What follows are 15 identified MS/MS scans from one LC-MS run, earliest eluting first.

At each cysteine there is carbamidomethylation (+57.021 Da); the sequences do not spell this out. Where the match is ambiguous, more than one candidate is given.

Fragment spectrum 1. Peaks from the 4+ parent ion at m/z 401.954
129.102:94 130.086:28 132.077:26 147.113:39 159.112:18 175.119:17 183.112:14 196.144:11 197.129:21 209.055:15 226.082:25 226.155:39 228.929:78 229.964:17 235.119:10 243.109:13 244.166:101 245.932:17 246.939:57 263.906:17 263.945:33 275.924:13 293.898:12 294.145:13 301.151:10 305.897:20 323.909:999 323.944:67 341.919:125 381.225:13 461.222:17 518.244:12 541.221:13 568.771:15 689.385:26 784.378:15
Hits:
1) INQLTNHCKDHPK 0.90
Peak labels: 147.113 y1; 244.166 y2; 381.225 y3; 784.378 y6; 461.222 y7++; 518.244 y8++; 568.771 y9++; 129.102 y1-H2O; 130.086 y1-NH3; 226.155 y2-H2O

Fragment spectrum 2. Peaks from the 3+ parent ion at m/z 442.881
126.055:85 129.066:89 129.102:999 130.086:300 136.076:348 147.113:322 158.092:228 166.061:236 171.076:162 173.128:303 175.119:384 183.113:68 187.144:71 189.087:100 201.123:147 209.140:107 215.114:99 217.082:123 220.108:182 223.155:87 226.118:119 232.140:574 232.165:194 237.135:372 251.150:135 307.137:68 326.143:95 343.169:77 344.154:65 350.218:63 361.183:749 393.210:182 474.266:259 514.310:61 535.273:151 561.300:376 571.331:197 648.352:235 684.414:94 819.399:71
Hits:
1) TDKYNGSSIEGR 0.99
Peak labels: 175.119 y1; 232.140 y2; 361.183 y3; 474.266 y4; 561.300 y5; 819.399 y8; 217.082 b2; 158.092 y1-NH3; 215.114 y2-NH3; 343.169 y3-H2O; 344.154 y3-NH3; 189.087 a2; 173.128 SI-CO internal; 183.113 SI-H2O internal; 201.123 SI internal; 136.076 imm(Y)

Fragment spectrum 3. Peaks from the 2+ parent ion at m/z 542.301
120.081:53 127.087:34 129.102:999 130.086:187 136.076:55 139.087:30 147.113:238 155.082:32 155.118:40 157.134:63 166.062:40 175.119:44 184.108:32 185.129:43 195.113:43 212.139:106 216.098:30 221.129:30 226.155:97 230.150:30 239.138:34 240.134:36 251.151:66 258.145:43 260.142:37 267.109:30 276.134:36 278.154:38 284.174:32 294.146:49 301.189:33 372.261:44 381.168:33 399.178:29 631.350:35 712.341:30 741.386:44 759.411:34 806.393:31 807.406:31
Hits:
1) LAEHFNPKK 0.90
Peak labels: 147.113 y1; 372.261 y3; 185.129 b2; 712.341 b6; 129.102 y1-H2O; 130.086 y1-NH3; 157.134 a2; 399.178 HFN internal; 120.081 imm(F)

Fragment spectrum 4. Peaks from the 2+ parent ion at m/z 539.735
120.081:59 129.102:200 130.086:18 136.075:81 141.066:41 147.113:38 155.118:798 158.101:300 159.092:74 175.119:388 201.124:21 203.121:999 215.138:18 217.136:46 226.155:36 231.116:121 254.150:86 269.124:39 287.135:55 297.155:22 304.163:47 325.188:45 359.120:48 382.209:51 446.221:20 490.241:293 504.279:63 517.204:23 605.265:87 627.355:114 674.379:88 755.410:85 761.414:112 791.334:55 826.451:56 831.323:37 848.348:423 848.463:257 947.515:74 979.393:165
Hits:
1) VMGGEDWER 0.99
Peak labels: 175.119 y1; 304.163 y2; 490.241 y3; 605.265 y4; 791.334 y6; 848.348 y7; 979.393 y8; 231.116 b2; 287.135 y2-NH3; 831.323 y7-NH3; 203.121 a2; 359.120 GGED internal; 159.092 imm(W)
Likely also present: MVSSGLTVER [z=2] - 504.279 y4; 674.379 y6; 761.414 y7; 947.515 y9

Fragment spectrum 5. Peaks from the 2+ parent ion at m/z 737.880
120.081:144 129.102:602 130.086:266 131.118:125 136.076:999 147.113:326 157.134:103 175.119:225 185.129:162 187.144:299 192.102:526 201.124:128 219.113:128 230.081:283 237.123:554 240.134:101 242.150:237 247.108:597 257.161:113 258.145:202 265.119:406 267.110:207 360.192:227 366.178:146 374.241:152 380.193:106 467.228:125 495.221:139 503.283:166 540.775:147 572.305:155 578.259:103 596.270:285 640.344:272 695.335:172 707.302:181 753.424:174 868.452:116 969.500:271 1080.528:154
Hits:
1) YTLQTDIHEVQK 0.99
Peak labels: 147.113 y1; 374.241 y3; 503.283 y4; 640.344 y5; 753.424 y6; 868.452 y7; 969.500 y8; 265.119 b2; 129.102 y1-H2O; 130.086 y1-NH3; 257.161 y2-H2O; 258.145 y2-NH3; 1080.528 y9-NH3; 540.775 y9-NH3++; 247.108 b2-H2O; 360.192 b3-H2O; 237.123 a2; 242.150 LQ internal; 267.110 HE internal; 366.178 DIH internal; 380.193 IHE internal; 467.228 TDIH internal; 495.221 DIHE internal; 136.076 imm(Y)

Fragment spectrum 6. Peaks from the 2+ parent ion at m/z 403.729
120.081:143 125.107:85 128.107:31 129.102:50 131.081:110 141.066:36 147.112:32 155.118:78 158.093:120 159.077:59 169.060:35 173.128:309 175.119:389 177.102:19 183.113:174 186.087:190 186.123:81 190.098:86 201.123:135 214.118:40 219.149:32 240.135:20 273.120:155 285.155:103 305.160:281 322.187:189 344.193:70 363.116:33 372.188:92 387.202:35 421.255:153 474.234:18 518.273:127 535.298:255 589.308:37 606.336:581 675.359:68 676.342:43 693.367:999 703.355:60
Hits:
1) LSANVFR 0.99
Peak labels: 175.119 y1; 322.187 y2; 421.255 y3; 535.298 y4; 606.336 y5; 693.367 y6; 201.123 b2; 158.093 y1-NH3; 305.160 y2-NH3; 518.273 y4-NH3; 589.308 y5-NH3; 675.359 y6-H2O; 676.342 y6-NH3; 183.113 b2-H2O; 173.128 a2; 131.081 SA-CO internal; 141.066 SA-H2O internal; 159.077 SA internal; 186.087 AN internal; 186.123 NV-CO internal; 214.118 NV internal; 273.120 SAN internal; 285.155 ANV internal; 372.188 SANV internal; 120.081 imm(F)

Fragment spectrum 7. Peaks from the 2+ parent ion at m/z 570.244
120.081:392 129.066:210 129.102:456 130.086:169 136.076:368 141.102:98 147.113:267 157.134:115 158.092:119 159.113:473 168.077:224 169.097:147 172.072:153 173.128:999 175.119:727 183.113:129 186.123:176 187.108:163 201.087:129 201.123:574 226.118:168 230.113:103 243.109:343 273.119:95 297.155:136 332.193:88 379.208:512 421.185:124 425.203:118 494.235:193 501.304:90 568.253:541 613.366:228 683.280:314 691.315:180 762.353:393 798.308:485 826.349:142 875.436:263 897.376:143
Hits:
1) AGNVDDFMDR 0.99
Peak labels: 175.119 y1; 421.185 y3; 568.253 y4; 683.280 y5; 798.308 y6; 897.376 y7; 129.066 b2; 243.109 b3; 158.092 y1-NH3; 273.119 y2-NH3; 120.081 imm(F)

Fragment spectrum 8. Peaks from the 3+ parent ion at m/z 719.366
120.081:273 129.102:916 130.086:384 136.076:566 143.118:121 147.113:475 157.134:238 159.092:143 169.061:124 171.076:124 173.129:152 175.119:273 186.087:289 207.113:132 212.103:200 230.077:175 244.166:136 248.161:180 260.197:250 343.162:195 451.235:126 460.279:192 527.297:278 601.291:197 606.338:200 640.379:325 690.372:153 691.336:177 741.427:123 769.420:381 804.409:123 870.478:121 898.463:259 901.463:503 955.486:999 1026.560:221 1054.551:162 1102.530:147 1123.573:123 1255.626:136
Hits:
1) RLQELEEGVSNPNTEAELK 0.99
Peak labels: 147.113 y1; 260.197 y2; 460.279 y4; 690.372 y6; 804.409 y7; 901.463 y8; 451.235 y8++; 1102.530 y10; 527.297 b4; 640.379 b5; 769.420 b6; 898.463 b7; 955.486 b8; 1054.551 b9; 1255.626 b11; 129.102 y1-H2O; 130.086 y1-NH3; 1123.573 b10-H2O; 741.427 a6; 1026.560 a9; 212.103 NP internal

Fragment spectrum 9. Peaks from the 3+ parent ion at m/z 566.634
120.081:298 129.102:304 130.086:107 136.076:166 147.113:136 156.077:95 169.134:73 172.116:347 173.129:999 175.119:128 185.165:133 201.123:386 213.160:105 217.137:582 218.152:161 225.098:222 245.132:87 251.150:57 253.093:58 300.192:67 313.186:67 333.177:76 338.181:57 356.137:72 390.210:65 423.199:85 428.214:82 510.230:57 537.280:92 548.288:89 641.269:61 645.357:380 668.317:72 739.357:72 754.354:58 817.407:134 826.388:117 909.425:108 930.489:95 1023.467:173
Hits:
1) SLVLMSHLGDPSKDAK 0.99
Peak labels: 147.113 y1; 218.152 y2; 333.177 y3; 645.357 y6; 817.407 y8; 930.489 y9; 201.123 b2; 300.192 b3; 129.102 y1-H2O; 130.086 y1-NH3; 173.129 a2; 313.186 PSK internal; 338.181 SHL internal; 356.137 MSH internal; 423.199 HLGD internal; 428.214 DPSK internal

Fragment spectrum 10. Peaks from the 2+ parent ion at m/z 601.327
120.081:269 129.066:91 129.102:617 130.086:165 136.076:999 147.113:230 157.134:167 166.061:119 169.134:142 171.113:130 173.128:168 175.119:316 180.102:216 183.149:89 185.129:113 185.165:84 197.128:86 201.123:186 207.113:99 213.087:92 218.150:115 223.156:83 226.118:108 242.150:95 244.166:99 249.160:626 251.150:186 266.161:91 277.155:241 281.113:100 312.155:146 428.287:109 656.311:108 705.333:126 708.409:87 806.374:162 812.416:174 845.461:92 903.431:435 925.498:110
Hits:
1) LYISTGSYAVK 0.90
Peak labels: 147.113 y1; 812.416 y8; 925.498 y9; 277.155 b2; 129.102 y1-H2O; 130.086 y1-NH3; 249.160 a2; 136.076 imm(Y)

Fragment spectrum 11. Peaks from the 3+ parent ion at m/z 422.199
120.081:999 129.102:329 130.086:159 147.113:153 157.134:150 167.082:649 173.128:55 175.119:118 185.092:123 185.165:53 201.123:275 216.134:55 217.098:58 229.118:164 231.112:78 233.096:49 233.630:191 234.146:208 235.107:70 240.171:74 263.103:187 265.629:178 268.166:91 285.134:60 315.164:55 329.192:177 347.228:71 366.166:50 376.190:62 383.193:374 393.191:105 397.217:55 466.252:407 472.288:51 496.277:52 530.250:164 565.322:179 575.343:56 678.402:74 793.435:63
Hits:
1) EMFDLVHAM[Oxidation]R 0.90
Peak labels: 175.119 y1; 393.191 y3; 530.250 y4; 265.629 y4++; 315.164 y5++; 329.192 y3-CH4SO; 466.252 y4-CH4SO; 233.630 y4-CH4SO++; 565.322 y5-CH4SO; 678.402 y6-CH4SO; 793.435 y7-CH4SO; 233.096 a2; 376.190 FDL internal; 120.081 imm(F)

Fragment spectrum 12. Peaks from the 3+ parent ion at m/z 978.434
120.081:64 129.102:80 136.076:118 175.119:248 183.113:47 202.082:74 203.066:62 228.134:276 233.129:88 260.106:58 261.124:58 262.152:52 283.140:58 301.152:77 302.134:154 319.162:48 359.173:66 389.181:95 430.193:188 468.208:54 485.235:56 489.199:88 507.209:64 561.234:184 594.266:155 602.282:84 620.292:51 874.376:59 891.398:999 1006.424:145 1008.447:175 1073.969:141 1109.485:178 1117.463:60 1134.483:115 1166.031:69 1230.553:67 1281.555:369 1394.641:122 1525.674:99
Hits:
1) INMDELAMGSSTEFSCYGPSRNPVDR 0.90
Peak labels: 175.119 y1; 1008.447 y18++; 1073.969 y19++; 1109.485 y20++; 1166.031 y21++; 1230.553 y22++; 228.134 b2; 359.173 b3; 260.106 AMG internal; 489.199 MDEL internal; 120.081 imm(F); 136.076 imm(Y)

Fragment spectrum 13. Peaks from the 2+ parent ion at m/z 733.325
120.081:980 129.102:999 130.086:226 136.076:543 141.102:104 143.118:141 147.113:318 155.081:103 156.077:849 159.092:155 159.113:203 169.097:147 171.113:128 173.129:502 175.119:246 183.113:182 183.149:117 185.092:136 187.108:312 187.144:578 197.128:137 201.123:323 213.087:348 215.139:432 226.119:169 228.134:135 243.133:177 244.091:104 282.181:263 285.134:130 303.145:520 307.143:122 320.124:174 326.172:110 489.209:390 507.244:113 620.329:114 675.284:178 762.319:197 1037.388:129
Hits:
1) VSIESGMSWGEFH 0.99
Peak labels: 156.077 y1; 303.145 y2; 489.209 y4; 675.284 y5; 762.319 y6; 187.108 b2; 285.134 y2-H2O; 169.097 b2-H2O; 282.181 b3-H2O; 159.113 a2; 120.081 imm(F); 159.092 imm(W)

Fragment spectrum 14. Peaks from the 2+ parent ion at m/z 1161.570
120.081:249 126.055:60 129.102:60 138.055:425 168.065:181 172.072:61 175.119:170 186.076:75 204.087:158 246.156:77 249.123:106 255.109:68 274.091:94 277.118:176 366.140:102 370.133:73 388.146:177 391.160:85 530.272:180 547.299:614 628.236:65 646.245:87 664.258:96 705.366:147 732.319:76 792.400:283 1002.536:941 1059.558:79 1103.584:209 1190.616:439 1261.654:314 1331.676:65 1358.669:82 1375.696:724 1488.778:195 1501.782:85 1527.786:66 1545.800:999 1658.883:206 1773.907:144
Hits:
1) FENGTDIGINASTPISGTPGFAR 0.99
Peak labels: 175.119 y1; 246.156 y2; 547.299 y5; 705.366 y7; 792.400 y8; 1002.536 y10; 1103.584 y11; 1190.616 y12; 1261.654 y13; 1375.696 y14; 1488.778 y15; 1545.800 y16; 1658.883 y17; 1773.907 y18; 277.118 b2; 391.160 b3; 664.258 b6; 530.272 y5-NH3; 1358.669 y14-NH3; 1527.786 y16-H2O; 646.245 b6-H2O; 249.123 a2; 172.072 NG internal; 388.146 NGTD internal; 120.081 imm(F)

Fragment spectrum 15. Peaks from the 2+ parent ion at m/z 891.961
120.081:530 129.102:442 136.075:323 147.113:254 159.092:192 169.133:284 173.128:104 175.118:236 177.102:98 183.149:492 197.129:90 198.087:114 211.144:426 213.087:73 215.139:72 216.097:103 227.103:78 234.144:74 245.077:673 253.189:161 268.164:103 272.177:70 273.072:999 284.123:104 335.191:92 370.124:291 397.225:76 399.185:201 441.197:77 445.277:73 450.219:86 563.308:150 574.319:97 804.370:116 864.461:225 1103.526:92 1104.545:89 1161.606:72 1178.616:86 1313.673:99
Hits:
1) ICPVPIWIDDEGVAAK 0.90
Peak labels: 147.113 y1; 445.277 y5; 574.319 y6; 804.370 y8; 1103.526 y10; 1313.673 y12; 129.102 y1-H2O; 159.092 imm(W)

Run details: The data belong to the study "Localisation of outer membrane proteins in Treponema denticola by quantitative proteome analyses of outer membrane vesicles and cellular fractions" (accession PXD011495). organism=Treponema denticola ATCC 35405. Experimental condition: strain: ATCC 35405. The digestion used trypsin. Which instrument? Q Exactive.